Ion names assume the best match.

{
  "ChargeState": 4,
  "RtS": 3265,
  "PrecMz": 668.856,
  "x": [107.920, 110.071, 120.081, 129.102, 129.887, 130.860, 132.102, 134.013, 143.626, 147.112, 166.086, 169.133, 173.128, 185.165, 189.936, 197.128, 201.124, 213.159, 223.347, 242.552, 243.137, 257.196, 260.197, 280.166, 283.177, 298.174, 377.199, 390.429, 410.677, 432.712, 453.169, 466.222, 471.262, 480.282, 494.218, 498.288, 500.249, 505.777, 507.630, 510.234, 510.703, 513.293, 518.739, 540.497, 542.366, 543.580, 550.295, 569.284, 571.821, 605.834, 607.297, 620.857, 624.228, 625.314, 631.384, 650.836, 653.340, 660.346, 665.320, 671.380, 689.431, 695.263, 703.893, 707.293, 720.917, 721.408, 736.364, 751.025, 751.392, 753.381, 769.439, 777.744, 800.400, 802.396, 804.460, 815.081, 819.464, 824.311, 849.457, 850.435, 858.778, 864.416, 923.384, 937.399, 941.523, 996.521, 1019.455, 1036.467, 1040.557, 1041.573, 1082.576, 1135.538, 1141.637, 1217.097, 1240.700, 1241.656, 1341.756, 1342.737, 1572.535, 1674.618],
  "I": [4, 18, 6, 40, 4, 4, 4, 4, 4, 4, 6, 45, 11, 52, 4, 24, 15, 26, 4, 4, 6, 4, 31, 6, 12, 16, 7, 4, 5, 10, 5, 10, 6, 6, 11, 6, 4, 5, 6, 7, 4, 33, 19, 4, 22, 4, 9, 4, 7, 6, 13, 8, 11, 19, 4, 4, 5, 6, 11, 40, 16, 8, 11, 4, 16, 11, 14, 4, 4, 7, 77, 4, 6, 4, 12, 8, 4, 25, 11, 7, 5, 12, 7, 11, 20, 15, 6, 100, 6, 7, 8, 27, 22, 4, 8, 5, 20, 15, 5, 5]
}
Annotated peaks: y1 +L = 132.102 | y2 +K = 260.197 | y5 +PGK = 542.366 | y6 +F = 689.431 | y7 +D = 804.460 | y8 +H = 941.523 | y8^2+ = 471.262 | y10 +TV = 1141.637 | y11 +V = 1240.700 | y11^2+ = 620.857 | y12 +T = 1341.756 | y12^2+ = 671.380 | y13^2+ +V = 720.917 | y14^2+ +P = 769.439 | y14^3+ = 513.293 | y22^3+ = 777.744 | b2 +VL = 213.159 | b5 +EAH = 550.295 | b6 +D = 665.320 | b7 +A = 736.364 | b8 +Q = 864.416 | b8^2+ = 432.712 | b10 +GD = 1036.467 | b10^2+ = 518.739 | b11 +V = 1135.538 | b10-NH3 = 1019.455 | a2 = 185.165 | int(VP-CO) = 169.133 | int(VT-CO) = 173.128 | int(VP) = 197.128 | int(VT) = 201.124 | int(KK) = 257.196 | int(PVT-H2O) = 280.166 | int(PGK) = 283.177 | int(PVT) = 298.174 | int(EAHD) = 453.169 | int(PVTVT) = 498.288 | imm H = 110.071 | imm F = 120.081
Assignment: VLEAHDAQGDVPVTVTVHDFPGKKL
Certainty: 0.99
Competing matches: none in contention
Molecular formula: C120H190N32O37
Calculated mass: 2671.3970 Da
Matched intensity: 64%
Cleavages seen: 18 of 24

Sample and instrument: The specimen is from Homo sapiens. The fragmentation method was HCD.